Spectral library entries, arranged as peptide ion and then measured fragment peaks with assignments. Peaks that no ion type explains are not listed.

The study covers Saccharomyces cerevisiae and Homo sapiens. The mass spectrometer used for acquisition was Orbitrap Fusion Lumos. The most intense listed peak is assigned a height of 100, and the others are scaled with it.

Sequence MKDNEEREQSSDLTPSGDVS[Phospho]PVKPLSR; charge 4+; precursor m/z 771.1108
<pre>
• 175.119	7 y1
• 260.143	12 b2
• 357.141	22 int(PSGD)
• 375.171	7 b3
• 398.757	13 y7++
• 433.268	7 y8-H3PO4++
• 472.289	66 y4
• 482.802	34 y9-H3PO4++
• 568.828	9 y11-H3PO4++
• 580.757	7 b9++
• 600.385	20 y5
• 612.344	13 y12-H3PO4++
• 660.869	100 y13-H3PO4++
• 699.453	8 y6
• 709.857	33 y13++
• 711.392	17 y14-H3PO4++
• 716.792	5 b12-NH3++
• 725.301	30 b12++
• 738.362	6 y26++++
• 738.605	7 y26++++ M+1
• 746.618	33 p-H3PO4++++
• 746.869	44 p-H3PO4++++ M+1
• 747.120	46 p-H3PO4++++ M+2
• 767.934	5 y15-H3PO4++
• 773.330	5 b13-NH3++
• 781.843	15 b13++
• 796.506	25 y7
• 823.362	11 b14-H2O++
• 832.365	22 b14++
• 865.528	13 y8-H3PO4
• 941.434	6 y25+++
• 964.597	10 y9-H3PO4
• 1010.438	7 b18++
• 1136.645	7 y11-H3PO4
• 1223.679	9 y12-H3PO4
• 1320.730	29 y13-H3PO4
• 1418.709	5 y13
• 1449.597	11 b12
• 1645.712	7 b14-H2O
• 1663.729	8 b14
</pre>
Reliability: 0.99